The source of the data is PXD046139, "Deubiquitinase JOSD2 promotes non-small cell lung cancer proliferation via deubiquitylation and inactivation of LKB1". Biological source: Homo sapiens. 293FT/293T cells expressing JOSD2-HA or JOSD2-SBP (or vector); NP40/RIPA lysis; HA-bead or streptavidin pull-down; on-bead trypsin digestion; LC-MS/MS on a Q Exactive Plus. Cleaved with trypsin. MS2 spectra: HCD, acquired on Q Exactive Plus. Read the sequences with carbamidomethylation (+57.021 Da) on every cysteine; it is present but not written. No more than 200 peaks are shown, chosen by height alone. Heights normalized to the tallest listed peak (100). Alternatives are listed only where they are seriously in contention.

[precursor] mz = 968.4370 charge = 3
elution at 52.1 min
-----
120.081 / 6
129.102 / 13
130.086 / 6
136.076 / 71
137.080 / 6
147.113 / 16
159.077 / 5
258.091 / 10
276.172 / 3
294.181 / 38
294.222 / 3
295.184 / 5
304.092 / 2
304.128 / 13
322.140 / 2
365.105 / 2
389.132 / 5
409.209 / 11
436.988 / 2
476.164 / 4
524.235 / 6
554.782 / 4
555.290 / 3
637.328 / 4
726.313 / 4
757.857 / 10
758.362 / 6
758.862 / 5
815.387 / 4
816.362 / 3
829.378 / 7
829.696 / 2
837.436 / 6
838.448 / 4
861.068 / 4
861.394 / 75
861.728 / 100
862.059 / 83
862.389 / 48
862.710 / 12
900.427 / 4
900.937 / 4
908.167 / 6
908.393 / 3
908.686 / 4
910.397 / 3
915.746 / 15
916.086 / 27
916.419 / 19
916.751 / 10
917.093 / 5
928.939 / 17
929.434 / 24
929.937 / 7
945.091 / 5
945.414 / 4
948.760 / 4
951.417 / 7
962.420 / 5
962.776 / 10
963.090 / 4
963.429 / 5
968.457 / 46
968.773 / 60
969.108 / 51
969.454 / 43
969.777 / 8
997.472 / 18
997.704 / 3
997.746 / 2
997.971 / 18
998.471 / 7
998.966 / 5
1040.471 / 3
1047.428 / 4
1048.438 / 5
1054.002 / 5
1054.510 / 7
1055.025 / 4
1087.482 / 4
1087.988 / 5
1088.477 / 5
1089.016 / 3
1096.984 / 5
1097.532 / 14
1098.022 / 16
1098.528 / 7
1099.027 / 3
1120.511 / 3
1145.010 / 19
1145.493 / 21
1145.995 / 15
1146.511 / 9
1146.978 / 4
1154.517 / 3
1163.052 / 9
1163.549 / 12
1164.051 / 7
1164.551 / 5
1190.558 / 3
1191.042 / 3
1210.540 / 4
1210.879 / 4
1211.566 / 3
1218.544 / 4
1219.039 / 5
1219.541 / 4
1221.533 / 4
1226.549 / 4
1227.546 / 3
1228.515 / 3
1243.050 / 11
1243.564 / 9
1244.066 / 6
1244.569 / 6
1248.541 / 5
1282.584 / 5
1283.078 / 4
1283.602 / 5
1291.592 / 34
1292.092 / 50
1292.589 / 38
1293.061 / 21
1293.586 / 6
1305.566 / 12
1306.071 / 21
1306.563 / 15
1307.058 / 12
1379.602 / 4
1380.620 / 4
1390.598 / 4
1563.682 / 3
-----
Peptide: ASYPCMSLHGGIDQYDRDSIIN[Deamidated]DFK
Confidence: almost certain, 99%
PTMs: deamidation on N22 | Elemental formula: C125H187N33O43S2 | Explained intensity: 65% | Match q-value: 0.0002 | Order not shown by the fragments: A1-S2, G11-I12, Q14-D16, R17-D18, S19-I20
Ions assigned: 147.113 = y1+ | 294.181 = y2+ | 409.209 = y3+ | 524.235 = y4+ | 637.328 = y5+ | 837.436 = y7+ | 554.782 = y9++ | 757.857 = y12++ | 815.387 = y13++ | 900.427 = y15++ | 928.939 = y16++ | 997.472 = y17++ | 1054.002 = y18++ | 1097.532 = y19++ | 1163.052 = y20++ | 1243.050 = y21++ | 1291.592 = y22++ | 861.394 = y22+++ | 915.746 = y23+++ | 159.077 = b2+ | 322.140 = b3+ | 910.397 = b8+ | 1047.428 = b9+ | 1190.558 = b21++ | 1305.566 = b23++ | 129.102 = y1-H2O+ | 130.086 = y1-NH3+ | 276.172 = y2-H2O+ | 1089.016 = y19-NH3++ | 1154.517 = y20-NH3++ | 1282.584 = y22-H2O++ | 304.128 = b3-H2O+ | 962.420 = prec-H2O+++ | 962.776 = prec-NH3+++ | 258.091 = int PC | 389.132 = int PCM | 476.164 = int PCMS | 120.081 = immonium F | 136.076 = immonium Y | 137.080 = immonium Y M+1 | 295.184 = y2+ M+1 | 758.362 = y12++ M+1 | 758.862 = y12++ M+2 | 861.728 = y22+++ M+1 | 862.059 = y22+++ M+2 | 862.389 = y22+++ M+3 | 916.086 = y23+++ M+1 | 916.419 = y23+++ M+2 | 916.751 = y23+++ M+3 | 929.434 = y16++ M+1 | 929.937 = y16++ M+2 | 997.971 = y17++ M+1 | 998.471 = y17++ M+2 | 998.966 = y17++ M+3 | 1048.438 = b9+ M+1 | 1054.510 = y18++ M+1 | 1163.549 = y20++ M+1 | 1164.051 = y20++ M+2 | 1164.551 = y20++ M+3 | 1283.078 = y22-H2O++ M+1 | 1292.092 = y22++ M+1 | 1292.589 = y22++ M+2 | 1306.071 = b23++ M+1 | 1306.563 = b23++ M+2 | 1307.058 = b23++ M+3